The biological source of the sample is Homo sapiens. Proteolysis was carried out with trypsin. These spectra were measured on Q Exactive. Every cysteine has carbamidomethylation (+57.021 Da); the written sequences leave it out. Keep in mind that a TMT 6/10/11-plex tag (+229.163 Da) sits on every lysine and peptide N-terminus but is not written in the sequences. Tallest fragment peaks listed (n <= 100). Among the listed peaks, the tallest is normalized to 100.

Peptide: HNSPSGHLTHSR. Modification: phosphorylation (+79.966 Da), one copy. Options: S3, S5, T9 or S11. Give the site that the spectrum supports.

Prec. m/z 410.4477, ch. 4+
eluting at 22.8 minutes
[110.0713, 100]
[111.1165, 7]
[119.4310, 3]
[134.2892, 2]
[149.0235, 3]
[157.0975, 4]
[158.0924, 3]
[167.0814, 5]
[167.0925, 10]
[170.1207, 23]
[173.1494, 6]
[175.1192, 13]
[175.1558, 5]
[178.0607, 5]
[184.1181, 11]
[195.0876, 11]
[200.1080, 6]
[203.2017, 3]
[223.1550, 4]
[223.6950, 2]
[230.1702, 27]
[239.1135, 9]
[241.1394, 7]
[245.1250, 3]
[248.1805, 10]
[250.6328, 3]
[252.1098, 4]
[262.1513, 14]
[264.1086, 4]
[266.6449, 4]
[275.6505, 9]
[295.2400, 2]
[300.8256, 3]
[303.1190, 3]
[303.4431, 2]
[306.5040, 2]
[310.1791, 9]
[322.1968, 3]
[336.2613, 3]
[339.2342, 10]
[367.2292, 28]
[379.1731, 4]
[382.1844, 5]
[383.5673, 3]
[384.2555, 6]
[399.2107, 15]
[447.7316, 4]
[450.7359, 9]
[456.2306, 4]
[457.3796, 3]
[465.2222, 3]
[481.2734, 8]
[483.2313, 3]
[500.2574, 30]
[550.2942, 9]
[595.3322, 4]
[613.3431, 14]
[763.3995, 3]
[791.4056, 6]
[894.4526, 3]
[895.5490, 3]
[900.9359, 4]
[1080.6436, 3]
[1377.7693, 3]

S3 fits y8++ at 447.7316 and y8 at 894.4526; the alternative, S5, fails to. Ion evidence (y8++ at 447.7316, y4 at 500.2574 and y5 at 613.3431) fits S3, not T9. Take y2 at 262.1513, y3 at 399.2107 and y4 at 500.2574: this evidence fits S3 and not S11. Assigned site S3: HNS(ph)PSGHLTHSR.

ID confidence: 0.99
Marked peaks: y1 (175.1192), y2 (262.1513), y3 (399.2107), y3++ (200.1080), y4 (500.2574), y4++ (250.6328), y5 (613.3431), y8 (894.4526), y8++ (447.7316), b1 (367.2292), b1++ (184.1181), b2 (481.2734), b2++ (241.1394), y1-NH3 (158.0924), y2-NH3 (245.1250), y3-NH3 (382.1844), y4-NH3 (483.2313), y5-H2O (595.3322), b3-H3PO4 (550.2942), b3-H3PO4++ (275.6505), b6-H3PO4 (791.4056), a1 (339.2342), int GH-CO (167.0925), int GH (195.0876), int TH (239.1135), int PSGH (379.1731), H immonium (110.0713), whole tag (230.1702)